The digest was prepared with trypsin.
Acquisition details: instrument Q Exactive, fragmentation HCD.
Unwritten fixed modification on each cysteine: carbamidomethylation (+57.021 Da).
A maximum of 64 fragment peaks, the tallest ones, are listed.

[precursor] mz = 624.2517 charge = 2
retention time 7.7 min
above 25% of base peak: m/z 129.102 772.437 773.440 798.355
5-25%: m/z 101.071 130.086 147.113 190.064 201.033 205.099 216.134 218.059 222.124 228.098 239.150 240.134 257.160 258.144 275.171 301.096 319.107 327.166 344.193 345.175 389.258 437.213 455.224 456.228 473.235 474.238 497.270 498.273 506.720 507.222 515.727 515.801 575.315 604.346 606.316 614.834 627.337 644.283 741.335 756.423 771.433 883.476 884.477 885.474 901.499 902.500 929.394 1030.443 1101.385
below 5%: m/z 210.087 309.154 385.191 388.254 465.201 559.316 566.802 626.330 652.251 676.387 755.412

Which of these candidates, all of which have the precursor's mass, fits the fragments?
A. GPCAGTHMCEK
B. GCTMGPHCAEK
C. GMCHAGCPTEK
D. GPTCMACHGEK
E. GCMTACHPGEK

Answer: B

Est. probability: 0.99
Assignments:
ion	m/z
y1	147.113
y4	507.222
y5	644.283
y6	741.335
y7	798.355
y8	929.394
y8^2	465.201
y9	1030.443
y9^2	515.727
b2	218.059
b3	319.107
b10	1101.385
y1-H2O	129.102
y1-NH3	130.086
y2-H2O	258.144
y9-H2O^2	506.720
b3-H2O	301.096
a2	190.064